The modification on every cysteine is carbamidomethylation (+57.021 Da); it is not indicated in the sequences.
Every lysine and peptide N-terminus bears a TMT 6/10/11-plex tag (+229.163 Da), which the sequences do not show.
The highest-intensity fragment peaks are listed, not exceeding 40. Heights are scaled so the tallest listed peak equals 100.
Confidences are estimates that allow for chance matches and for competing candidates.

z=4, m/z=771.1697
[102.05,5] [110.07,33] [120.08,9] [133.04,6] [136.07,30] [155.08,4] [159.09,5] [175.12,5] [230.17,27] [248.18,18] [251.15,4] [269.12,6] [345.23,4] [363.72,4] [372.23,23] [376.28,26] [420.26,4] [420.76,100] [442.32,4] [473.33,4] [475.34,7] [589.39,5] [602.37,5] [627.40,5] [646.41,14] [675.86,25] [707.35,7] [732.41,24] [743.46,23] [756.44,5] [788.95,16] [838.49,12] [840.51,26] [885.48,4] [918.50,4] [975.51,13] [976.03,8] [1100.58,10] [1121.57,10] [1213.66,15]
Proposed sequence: LQGVEETNIHLLVCNYEPPGNVK, probability 99%
Modifications: only the fixed ones; Chemical formula: C131[13C]8H223N33[15N]2O41S; Precursor error: +4.1 ppm; Share of listed intensity explained: 86%; Observed mass: 3080.650 Da
Annotation: immonium E 102.05, immonium H 110.07, immonium C(cam) 133.04, immonium Y 136.07, cleaved tag 230.17, int IH 251.15, int PGN 269.12, y5-NH3++ 363.72, y5++ 372.23, y1+ 376.28, y6++ 420.76, y2+ 475.34, y3+ 589.39, b4+ 627.40, y4+ 646.41, b10++ 675.86, b11++ 732.41, y5+ 743.46, b5+ 756.44, b12++ 788.95, b13++ 838.49, y6+ 840.51, b6+ 885.48, b14++ 918.50, b15++ 975.51, b8+ 1100.58, b17++ 1121.57, b9+ 1213.66

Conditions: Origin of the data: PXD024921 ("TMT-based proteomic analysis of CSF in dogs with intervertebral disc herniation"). The sample under study is from Canis lupus familiaris. Sample details: material: cerebrospinal fluid; multiplexed groups: intervertebral disc herniation and healthy control, with pooled internal standard. Digestion of the proteins employed trypsin. The measurements were made on Q Exactive Plus.